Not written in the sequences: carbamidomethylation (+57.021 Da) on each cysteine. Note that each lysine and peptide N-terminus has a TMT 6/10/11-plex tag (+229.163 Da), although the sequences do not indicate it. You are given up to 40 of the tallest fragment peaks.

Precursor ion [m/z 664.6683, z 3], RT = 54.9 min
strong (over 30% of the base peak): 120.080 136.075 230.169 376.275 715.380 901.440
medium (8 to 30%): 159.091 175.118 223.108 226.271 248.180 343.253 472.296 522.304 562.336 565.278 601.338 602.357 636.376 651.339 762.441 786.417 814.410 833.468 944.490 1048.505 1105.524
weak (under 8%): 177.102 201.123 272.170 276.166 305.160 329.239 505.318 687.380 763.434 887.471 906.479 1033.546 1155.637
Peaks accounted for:
175.12 y1
522.30 y4
651.34 y5
814.41 y6
901.44 y7
1048.51 y8
1105.52 y9
343.25 b1
472.30 b2
601.34 b3
715.38 b4
786.42 b5
887.47 b6
944.49 b7
305.16 y2-NH3
201.12 internal SL
120.08 immonium F
136.08 immonium Y
230.17 intact tag
First choice: IEENATGFSYESLFR
Certainty: 0.99
Precursor error: -0.4 ppm
Share of listed intensity explained: 68%
Bond coverage: 12 of 14
Protein match: MIT domain-containing protein 1 (MITD1, Q8WV92)
Residues: 94-108
Organism: Homo sapiens
Precursor neutral mass: 1990.983 Da
Order not shown by the fragments: S12-F14

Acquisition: The biological material was derived from Homo sapiens. Sample conditions: strain: SaOS-2; material: osteosarcoma cells; tmt mix: MST4 overexpression and empty vector control, three replicates each. Protein digestion was performed with trypsin. Peptides were fragmented with HCD and the spectra were recorded on Orbitrap Fusion.